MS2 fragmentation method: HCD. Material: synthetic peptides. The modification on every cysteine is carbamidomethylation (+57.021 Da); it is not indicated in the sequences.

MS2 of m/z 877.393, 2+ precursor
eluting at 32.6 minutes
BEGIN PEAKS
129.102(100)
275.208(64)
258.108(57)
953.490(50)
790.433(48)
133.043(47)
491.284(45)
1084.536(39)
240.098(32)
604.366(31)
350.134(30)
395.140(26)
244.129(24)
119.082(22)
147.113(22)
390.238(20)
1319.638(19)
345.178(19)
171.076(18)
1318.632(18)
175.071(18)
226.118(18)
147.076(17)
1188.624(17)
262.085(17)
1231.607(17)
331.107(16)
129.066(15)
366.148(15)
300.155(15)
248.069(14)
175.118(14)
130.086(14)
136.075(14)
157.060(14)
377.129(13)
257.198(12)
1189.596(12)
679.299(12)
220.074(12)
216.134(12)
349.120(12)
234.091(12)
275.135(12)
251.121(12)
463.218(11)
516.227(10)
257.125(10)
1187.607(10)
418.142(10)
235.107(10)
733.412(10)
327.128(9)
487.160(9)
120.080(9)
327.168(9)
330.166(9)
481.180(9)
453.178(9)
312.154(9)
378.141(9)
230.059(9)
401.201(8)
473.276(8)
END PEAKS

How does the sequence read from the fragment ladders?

The 2+ precursor ion, m/z 877.393, has neutral mass 1752.771 Da.

y ions in order from the C-terminus, measured from water plus a proton (19.018):
y1 147.113: +128.095 = K
y2 275.208: +128.095 = K
y3 390.238: +115.030 = D
y4 491.284: +101.046 = T
y5 604.366: +113.082 = L/I
y6 733.412: +129.046 = E
y7 790.433: +57.021 = G
y8 953.490: +163.057 = Y
y9 1084.536: +131.046 = M
y10 1231.607: +147.071 = F
y11 1318.632: +87.025 = S
Final y -> MH+: 435.15 = a gap, not read here

These singly charged ions give only part of the sequence: <gap 435.15>SFMYGELTDKK. L is written for L/I.

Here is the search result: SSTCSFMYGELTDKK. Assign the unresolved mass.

435.15: SSTC[+57.0215], 435.142 by calculation
Calculated mass 1752.770 Da; observed 1752.771 Da.

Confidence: 99%
Assigned peaks: 120.080 = Imm-F | 129.102 = y1-H2O | 130.086 = y1-NH3 | 133.043 = Imm-C(cam) | 136.075 = Imm-Y | 147.076 = a2 | 147.113 = y1 | 157.060 = b2-H2O | 175.071 = b2 | 216.134 = int(DK-CO) | 220.074 = int(CS-CO) | 230.059 = int(CS-H2O) | 234.091 = int(TC-CO) | 235.107 = int(SF) | 244.129 = int(DK) | 248.069 = int(CS) | 257.198 = y2-H2O | 258.108 = b3-H2O | 262.085 = int(TC) | 275.208 = y2 | 300.155 = int(GEL) | 312.154 = int(LTD-H2O) | 327.168 = int(TDK-H2O) | 330.166 = int(LTD) | 331.107 = int(STC-H2O) | 345.178 = int(TDK) | 349.120 = int(STC) | 350.134 = int(YGE) | 366.148 = int(SFM) | 377.129 = int(CSF-H2O) | 390.238 = y3 | 395.140 = int(CSF) | 401.201 = int(GELT) | 418.142 = b4-H2O | 463.218 = int(YGEL) | 473.276 = y4-H2O | 481.180 = int(MYGE) | 491.284 = y4 | 604.366 = y5 | 733.412 = y6 | 790.433 = y7 | 953.490 = y8 | 1084.536 = y9 | 1231.607 = y10 | 1318.632 = y11 | 1319.638 = y11 iso1